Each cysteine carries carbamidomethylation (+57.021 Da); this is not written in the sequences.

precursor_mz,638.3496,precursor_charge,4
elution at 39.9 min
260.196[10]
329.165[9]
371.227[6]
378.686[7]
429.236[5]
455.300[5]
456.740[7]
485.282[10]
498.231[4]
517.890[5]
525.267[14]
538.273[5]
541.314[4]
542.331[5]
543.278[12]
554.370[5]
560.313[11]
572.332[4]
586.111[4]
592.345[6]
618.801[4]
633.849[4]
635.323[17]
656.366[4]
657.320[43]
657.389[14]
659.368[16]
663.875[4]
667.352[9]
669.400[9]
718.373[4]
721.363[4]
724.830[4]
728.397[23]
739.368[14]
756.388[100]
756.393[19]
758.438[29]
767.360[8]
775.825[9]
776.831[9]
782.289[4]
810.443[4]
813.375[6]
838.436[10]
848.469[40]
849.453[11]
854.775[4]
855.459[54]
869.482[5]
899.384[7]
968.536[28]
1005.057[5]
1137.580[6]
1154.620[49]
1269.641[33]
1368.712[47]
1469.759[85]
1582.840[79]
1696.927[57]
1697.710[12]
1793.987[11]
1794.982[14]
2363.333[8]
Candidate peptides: {"DADKLNVVLITVDPERDTPAQLK": 0.98}
Modified residues: none | Molecular formula: C111H188N30O38 | Theoretical neutral mass: 2549.3701 Da | Intensity explained: 69% | Backbone bonds with an ion: 11 of 22 | Organism: Caulobacter vibrioides | Neutral mass: 2549.369 Da
Annotation: y2 (260.196); b6 2+ (329.165); y3-NH3 (371.227); internal-ITVD (429.236); internal-KLNV (455.300); internal-DPER (498.231); b5-H2O (525.267); b10 2+ (541.314); b5 (543.278); precursor-H2O 4+ (633.849); y11 2+ (635.323); b6 (657.320); y6 (657.389); a7 (728.397); b7-NH3 (739.368); b7 (756.388); b8-NH3 (838.436); y15 2+ (848.469); b8 (855.459); b9 (968.536); y10-NH3 (1137.580); y10 (1154.620); y11 (1269.641); y12 (1368.712); y13 (1469.759); y14 (1582.840); y16 (1794.982)

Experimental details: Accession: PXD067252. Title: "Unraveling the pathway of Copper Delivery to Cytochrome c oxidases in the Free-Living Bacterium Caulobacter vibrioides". The sample was prepared from Caulobacter vibrioides NA1000. The sample: strain: NA1000; material: whole cells. Proteins were cut into peptides with trypsin. Acquired on timsTOF Pro.